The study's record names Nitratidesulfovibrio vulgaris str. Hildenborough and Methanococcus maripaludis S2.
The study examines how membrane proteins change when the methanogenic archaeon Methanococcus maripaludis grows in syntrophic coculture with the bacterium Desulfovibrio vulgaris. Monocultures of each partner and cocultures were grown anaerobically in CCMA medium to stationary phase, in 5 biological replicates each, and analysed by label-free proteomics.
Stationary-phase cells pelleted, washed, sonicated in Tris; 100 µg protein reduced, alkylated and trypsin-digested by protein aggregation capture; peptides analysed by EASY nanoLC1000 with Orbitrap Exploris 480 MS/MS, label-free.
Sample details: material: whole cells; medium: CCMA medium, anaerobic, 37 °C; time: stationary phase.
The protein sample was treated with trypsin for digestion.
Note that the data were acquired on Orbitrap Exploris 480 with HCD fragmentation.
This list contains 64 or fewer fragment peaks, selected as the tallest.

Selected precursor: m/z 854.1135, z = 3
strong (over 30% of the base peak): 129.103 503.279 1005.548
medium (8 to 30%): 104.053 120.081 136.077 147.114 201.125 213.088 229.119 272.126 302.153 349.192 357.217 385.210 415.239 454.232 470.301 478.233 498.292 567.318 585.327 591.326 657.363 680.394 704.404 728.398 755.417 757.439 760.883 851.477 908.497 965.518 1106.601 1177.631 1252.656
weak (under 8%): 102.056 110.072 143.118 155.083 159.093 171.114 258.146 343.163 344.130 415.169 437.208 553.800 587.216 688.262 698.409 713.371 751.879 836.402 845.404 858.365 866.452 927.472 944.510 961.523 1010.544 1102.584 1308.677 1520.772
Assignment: GVDIISLGIGDPDMATPGFIIEAMK
Confidence in the match: near certain, 99%
Formula: C114H186N26O36S2; Calculated mass: 2559.2964 Da; Error: +8.7 ppm; Explained intensity: 80%; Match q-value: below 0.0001; From protein: LL-diaminopimelate aminotransferase (dapL, Q72BI1); Residues whose order the peaks leave open: G1-D3, G8-D11, P12-D13, A23-M24
Ions assigned:
147.114  y1
349.192  y3
478.233  y4
591.326  y5
704.404  y6
851.477  y7
908.497  y8
1005.548  y9
503.279  y9 2+
1106.601  y10
553.800  y10 2+
1177.631  y11
1308.677  y12
1520.772  y14
760.883  y14 2+
272.126  b3
385.210  b4
498.292  b5
585.327  b6
698.409  b7
1252.656  b13
751.879  y14-H2O 2+
567.318  b6-H2O
680.394  b7-H2O
129.103  a2
357.217  a4
470.301  a5
143.118  internal LG-CO
155.083  internal PG
171.114  internal LG
201.125  internal IS
213.088  internal DP
229.119  internal DI
258.146  internal SLG
302.153  internal PGF
343.163  internal GIGD
344.130  internal PDM
415.169  internal PDMA
415.239  internal PGFI
657.363  internal PGFIIE
102.056  imm E
104.053  imm M
120.081  imm F